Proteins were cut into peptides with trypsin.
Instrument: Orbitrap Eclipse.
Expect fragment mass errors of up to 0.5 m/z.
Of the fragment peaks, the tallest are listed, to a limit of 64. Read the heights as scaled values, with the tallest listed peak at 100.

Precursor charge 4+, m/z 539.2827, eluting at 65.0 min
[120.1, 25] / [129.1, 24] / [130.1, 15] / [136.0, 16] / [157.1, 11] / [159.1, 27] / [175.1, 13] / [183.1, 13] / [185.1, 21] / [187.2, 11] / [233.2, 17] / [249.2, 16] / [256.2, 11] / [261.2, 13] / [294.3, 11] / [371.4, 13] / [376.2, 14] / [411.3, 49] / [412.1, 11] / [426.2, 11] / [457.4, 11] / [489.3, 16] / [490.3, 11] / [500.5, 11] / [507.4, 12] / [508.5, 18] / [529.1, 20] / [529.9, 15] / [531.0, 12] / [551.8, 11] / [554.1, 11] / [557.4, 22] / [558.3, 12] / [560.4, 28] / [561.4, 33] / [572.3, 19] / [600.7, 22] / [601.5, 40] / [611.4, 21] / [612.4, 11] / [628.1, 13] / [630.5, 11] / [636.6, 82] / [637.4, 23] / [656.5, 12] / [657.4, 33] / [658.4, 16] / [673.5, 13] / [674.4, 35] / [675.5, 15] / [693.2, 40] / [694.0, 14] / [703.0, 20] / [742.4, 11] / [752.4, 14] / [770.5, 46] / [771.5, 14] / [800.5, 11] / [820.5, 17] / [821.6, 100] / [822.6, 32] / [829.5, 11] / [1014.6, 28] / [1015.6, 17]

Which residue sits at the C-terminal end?
Lysine, K.

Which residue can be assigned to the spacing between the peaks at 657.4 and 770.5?
The observed gap, 113.1, agrees with the residue mass of leucine or isoleucine (L/I), 113.1.

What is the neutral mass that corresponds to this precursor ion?
2153.102 Da, obtained as 4 × (m/z − 1.00728).

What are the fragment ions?
y2 +FK = 294.3, y3 +Y = 457.4, y4 +D = 572.3, y6 +EK = 829.5, y8 +NA = 1014.6, y9^2 +V = 557.4, y11^2 +AS = 636.6, y12^2 +L = 693.2, b7 = 657.4, b8 +L = 770.5, b13^2 = 628.1, y16^3 or y10^2 = 600.7, immonium F = 120.1, b7+i = 658.4, b8+i = 771.5, y8+i = 1015.6

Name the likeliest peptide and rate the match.
LKGGDEGLLASVNAEKDYFK - 0.99

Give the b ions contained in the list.
b7, b8 and b13.